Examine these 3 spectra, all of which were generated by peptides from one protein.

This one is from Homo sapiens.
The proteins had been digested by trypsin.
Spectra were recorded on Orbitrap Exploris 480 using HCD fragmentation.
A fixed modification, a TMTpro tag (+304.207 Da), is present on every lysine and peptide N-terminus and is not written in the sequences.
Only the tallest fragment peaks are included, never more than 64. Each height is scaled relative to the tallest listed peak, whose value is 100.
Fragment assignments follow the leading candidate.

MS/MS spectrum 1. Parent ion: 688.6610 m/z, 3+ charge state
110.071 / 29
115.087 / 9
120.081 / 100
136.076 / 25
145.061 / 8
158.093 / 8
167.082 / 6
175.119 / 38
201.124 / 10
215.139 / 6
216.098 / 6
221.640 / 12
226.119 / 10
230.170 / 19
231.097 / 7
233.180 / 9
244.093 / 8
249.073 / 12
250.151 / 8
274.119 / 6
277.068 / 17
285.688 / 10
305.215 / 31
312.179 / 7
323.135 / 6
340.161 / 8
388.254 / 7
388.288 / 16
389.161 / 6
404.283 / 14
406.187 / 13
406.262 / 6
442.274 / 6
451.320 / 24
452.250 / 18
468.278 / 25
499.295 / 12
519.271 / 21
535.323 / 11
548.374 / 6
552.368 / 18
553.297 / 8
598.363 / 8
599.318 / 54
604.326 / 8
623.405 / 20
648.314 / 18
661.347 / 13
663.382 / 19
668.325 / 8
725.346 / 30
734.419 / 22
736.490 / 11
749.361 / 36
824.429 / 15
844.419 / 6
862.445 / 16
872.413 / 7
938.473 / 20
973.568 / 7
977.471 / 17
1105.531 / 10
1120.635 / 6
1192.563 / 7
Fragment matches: 120.081: imm F; 158.093: y1-NH3; 175.119: y1; 216.098: internal SGA; 244.093: internal GAD; 305.215: intact tag; 389.161: y3-NH3; 406.187: y3; 452.250: b1; 519.271: y4; 553.297: b2; 604.326: b3-CH4SO; 648.314: y5; 661.347: b4-CH4SO; 668.325: b3; 725.346: b4; 749.361: y6; 844.419: a5; 862.445: y7; 872.413: b5; 977.471: y8; 1105.531: y10; 1192.563: y11
Proposed peptide: M[Oxidation]TN[Deamidated]GFSGADLTEICQR - 0.99

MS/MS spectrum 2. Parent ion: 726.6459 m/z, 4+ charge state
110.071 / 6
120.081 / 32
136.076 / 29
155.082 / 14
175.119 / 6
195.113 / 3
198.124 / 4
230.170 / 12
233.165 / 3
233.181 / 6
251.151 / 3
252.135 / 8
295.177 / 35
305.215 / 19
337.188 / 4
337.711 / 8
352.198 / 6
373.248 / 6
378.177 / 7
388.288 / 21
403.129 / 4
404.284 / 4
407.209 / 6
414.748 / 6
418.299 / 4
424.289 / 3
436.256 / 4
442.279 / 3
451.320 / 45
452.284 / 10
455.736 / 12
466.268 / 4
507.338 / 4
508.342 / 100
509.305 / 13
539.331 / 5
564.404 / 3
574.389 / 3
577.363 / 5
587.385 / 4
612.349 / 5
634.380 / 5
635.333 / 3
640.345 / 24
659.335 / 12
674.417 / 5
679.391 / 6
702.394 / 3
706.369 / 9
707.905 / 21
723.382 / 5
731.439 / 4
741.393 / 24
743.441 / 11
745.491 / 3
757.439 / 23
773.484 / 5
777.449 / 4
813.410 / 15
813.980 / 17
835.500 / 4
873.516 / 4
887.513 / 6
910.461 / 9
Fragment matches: 120.081: imm F; 136.076: imm Y; 155.082: internal GP; 195.113: internal PP; 252.135: internal GPP; 305.215: intact tag; 403.129: internal PPGC[Trioxidation]; 407.209: y5 2+; 424.289: a1; 451.320: y1; 452.284: b1; 455.736: y6 2+; 508.342: y2; 509.305: b2; 577.363: internal SKG; 612.349: a3; 640.345: b3; 659.335: y3; 674.417: internal PSKG; 679.391: b7 2+; 707.905: b8 2+; 723.382: b4-H2O; 741.393: b4; 757.439: b9 2+; 773.484: internal PSKGV; 813.410: y5; 813.980: b10 2+; 887.513: b11 2+; 910.461: y6
Proposed peptide: FGMTPSKGVLFYGPPGC[Trioxidation]GK - 0.90

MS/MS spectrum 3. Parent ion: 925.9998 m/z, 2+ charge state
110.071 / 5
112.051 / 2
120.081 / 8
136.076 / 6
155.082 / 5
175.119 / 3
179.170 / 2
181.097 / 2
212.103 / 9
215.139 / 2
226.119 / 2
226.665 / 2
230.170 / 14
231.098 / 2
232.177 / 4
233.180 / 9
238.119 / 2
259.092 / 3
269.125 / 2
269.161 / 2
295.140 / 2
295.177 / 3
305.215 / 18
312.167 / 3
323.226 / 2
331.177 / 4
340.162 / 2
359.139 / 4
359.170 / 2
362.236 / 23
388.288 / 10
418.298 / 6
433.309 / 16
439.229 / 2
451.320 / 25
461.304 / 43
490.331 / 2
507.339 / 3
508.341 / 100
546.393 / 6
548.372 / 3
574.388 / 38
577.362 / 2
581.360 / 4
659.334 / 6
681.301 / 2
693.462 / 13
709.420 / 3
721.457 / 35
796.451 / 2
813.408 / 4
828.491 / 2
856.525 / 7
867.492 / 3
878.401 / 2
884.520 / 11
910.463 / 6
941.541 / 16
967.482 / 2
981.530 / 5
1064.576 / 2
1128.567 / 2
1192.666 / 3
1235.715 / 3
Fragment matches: 120.081: imm F; 136.076: imm Y; 155.082: internal GP; 305.215: intact tag; 362.236: b1; 433.309: a2; 451.320: y1; 461.304: b2; 490.331: y2-H2O; 508.341: y2; 546.393: a3; 574.388: b3; 659.334: y3; 693.462: a4; 721.457: b4; 813.408: y5; 856.525: a5; 884.520: b5; 910.463: y6; 941.541: b6; 967.482: y7; 1192.666: b9
Proposed peptide: GVLFYGPPGC[Trioxidation]GK - 0.90

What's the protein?
Transitional endoplasmic reticulum ATPase (VCP, P55072).

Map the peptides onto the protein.
FGMTPSKGVLFYGPPGCGK (506-524), GVLFYGPPGCGK (513-524), MTNGFSGADLTEICQR (678-693).

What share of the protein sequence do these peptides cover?
35 of 806 residues, which is 4%.